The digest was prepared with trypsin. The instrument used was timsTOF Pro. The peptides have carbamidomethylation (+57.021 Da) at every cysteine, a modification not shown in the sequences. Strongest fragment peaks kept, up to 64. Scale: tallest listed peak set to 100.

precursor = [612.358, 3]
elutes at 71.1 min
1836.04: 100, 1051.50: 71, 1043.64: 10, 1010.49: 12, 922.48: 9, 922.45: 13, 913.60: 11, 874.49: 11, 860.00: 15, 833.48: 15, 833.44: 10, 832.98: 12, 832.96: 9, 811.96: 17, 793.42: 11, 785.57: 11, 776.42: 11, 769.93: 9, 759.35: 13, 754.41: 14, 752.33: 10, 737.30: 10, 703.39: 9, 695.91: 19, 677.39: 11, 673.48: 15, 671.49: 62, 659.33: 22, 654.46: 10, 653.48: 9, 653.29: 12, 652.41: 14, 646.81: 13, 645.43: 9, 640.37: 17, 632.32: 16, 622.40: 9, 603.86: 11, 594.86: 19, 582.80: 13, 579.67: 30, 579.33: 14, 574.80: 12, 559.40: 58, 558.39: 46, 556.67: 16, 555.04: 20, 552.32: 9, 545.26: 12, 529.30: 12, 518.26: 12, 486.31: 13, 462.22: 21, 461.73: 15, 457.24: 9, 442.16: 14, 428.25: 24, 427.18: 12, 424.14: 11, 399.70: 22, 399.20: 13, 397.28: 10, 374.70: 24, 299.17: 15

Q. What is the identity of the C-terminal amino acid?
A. K, lysine.

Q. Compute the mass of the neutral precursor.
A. By the relation M = (m/z − 1.00728) × 3, M is 1834.052 Da.

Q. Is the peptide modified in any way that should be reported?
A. No.

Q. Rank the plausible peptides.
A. VAKETTYEEILAVLKK, confident, 99%

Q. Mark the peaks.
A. int(ILAV) at 397.28, b4 at 428.25, b8 2+ at 461.73, b5 at 529.30, y5 at 558.39, b10 2+ at 582.80, y10-NH3 2+ at 594.86, y6-NH3 at 654.46, y6 at 671.49, y12-NH3 2+ at 695.91, b7 at 793.42, y14 2+ at 832.98, y14 2+ isotope at 833.48, y8 at 913.60, b8 at 922.45, b9 at 1051.50

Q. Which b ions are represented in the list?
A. b4, b5, b7, b8, b9 and b10.

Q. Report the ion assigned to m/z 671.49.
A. m/z: 671.49 | Ion: y6 | Description: the last 6 residues (LAVLKK), charge 1+